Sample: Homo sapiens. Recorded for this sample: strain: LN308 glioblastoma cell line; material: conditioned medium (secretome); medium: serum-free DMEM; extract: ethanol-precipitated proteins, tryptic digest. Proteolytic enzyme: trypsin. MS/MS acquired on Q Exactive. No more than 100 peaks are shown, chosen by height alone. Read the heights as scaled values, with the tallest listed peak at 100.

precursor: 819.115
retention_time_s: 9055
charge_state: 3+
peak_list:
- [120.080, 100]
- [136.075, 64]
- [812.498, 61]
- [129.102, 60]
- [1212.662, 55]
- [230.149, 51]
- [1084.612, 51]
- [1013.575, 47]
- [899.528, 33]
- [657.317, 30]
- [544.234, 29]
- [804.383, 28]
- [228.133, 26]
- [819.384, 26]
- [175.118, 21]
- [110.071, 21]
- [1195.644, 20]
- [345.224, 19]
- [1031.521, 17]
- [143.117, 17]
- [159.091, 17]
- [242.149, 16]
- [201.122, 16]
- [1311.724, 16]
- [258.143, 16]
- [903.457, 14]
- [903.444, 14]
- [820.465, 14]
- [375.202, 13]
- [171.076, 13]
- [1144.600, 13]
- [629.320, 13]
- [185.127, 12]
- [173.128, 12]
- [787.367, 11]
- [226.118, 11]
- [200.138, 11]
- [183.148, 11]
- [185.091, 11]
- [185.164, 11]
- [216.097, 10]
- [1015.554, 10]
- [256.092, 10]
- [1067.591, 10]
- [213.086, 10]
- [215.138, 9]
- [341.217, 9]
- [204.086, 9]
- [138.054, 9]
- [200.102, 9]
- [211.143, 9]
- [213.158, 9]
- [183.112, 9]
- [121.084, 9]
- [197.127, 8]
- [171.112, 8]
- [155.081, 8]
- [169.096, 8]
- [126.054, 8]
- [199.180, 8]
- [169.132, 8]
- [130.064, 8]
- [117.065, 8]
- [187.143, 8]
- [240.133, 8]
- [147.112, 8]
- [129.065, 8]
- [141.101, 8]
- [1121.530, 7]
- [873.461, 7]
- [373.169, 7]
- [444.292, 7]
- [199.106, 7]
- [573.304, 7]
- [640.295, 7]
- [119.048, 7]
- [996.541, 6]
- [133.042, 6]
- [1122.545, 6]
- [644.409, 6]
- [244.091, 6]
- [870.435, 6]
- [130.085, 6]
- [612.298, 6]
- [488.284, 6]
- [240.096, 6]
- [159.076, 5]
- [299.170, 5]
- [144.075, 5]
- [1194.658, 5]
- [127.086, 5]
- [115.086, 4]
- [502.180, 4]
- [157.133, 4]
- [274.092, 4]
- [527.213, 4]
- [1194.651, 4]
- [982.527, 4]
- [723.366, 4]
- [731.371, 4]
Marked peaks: 117.065 [a1], 120.080 [F immonium], 121.084 [F immonium iso1], 141.101 [internal PA-CO], 143.117 [internal GI-CO], 159.076 [internal AS], 169.096 [internal PA], 171.112 [internal GI], 173.128 [internal SL-CO], 175.118 [y1], 183.112 [internal SL-H2O], 185.091 [internal SP], 185.164 [internal LV-CO], 200.102 [internal QA], 200.138 [internal VQ-CO], 201.122 [internal SL], 213.158 [internal LV], 228.133 [internal VQ], 230.149 [a2], 240.133 [b2-H2O], 242.149 [internal QL], 258.143 [b2], 299.170 [internal VQA], 341.217 [internal VQL], 345.224 [y3], 373.169 [b3], 375.202 [internal FVQ], 444.292 [y4], 488.284 [internal IFVQ], 527.213 [b5-NH3], 544.234 [b5], 629.320 [a6], 640.295 [b6-NH3], 644.409 [y6], 657.317 [b6], 787.367 [b7-NH3], 804.383 [b7], 812.498 [y8], 899.528 [y9], 903.457 [b8], 996.541 [y10-NH3], 1013.575 [y10], 1031.521 [b9], 1067.591 [y11-NH3], 1084.612 [y11], 1144.600 [b10], 1194.658 [y12-H2O], 1195.644 [y12-NH3], 1212.662 [y12], 1311.724 [y13]
Ranked matches:
1) [+57.0215]-SIDNGIFVQLVQANSPASLVGLR: 50%
2) SID[+57.0215]NGIFVQLVQANSPASLVGLR: 10%
The peaks do not settle the modification site.
Neutral mass: 2454.323 Da